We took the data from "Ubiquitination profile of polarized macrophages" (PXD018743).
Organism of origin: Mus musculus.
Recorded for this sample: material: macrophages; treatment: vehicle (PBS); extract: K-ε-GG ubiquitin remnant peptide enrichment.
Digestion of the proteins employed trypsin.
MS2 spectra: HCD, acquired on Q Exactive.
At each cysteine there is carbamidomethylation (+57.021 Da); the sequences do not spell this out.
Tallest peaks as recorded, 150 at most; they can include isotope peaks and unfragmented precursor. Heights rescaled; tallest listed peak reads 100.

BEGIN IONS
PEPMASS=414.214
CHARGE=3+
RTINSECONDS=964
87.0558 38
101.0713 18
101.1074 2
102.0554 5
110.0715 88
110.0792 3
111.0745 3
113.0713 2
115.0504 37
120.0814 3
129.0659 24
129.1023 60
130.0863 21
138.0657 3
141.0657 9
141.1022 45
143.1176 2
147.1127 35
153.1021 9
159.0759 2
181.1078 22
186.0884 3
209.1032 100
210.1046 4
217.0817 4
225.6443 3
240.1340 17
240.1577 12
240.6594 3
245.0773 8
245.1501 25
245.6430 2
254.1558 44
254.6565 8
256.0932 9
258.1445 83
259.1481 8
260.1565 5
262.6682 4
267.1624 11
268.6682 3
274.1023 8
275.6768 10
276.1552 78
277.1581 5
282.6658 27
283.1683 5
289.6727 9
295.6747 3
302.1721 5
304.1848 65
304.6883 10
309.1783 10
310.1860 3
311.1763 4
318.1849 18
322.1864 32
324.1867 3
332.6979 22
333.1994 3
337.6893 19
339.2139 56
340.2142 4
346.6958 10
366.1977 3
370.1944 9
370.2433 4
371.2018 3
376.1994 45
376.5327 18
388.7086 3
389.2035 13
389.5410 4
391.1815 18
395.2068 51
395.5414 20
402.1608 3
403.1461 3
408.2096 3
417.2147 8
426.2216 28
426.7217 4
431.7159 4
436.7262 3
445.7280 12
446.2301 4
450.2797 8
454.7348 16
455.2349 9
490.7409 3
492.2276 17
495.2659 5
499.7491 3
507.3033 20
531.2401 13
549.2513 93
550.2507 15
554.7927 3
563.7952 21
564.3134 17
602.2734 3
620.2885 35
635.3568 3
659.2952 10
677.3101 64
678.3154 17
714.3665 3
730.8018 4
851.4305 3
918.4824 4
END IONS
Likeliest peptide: HALK[GG]GAGTDEK 0.99
Cleavages seen: 9 of 10
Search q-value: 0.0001
Organism: Mus musculus
Residues whose order the peaks leave open: H1-A2
What each peak is:
mz,ion
101.0713,int. GA-CO
101.1074,Imm-K
102.0554,Imm-E
110.0715,Imm-H
111.0745,Imm-H isotope
129.0659,int. GA
129.1023,y1-H2O
130.0863,y1-NH3
141.0657,int. GT-H2O
147.1127,y1
159.0759,int. GT
181.1078,a2
186.0884,int. GAG
209.1032,b2
210.1046,b2 isotope
217.0817,int. TD
245.0773,int. DE
256.0932,int. GTD-H2O
258.1445,y2-H2O
259.1481,y2-H2O isotope
274.1023,int. GTD
276.1552,y2
277.1581,y2 isotope
282.6658,b4(2+)
283.1683,b4(2+) isotope
302.1721,b5-H2O(2+)
311.1763,b5(2+)
322.1864,b3
337.6893,b6-H2O(2+)
346.6958,b6(2+)
366.1977,b7-H2O(2+)
371.2018,int. K[GG]GA
391.1815,y3
403.1461,int. GTDE
408.2096,parent-H2O(3+)
417.2147,b8-NH3(2+)
492.2276,y4
531.2401,y5-H2O
549.2513,y5
550.2507,y5 isotope
602.2734,y6-H2O
620.2885,y6
659.2952,y7-H2O
677.3101,y7
678.3154,y7 isotope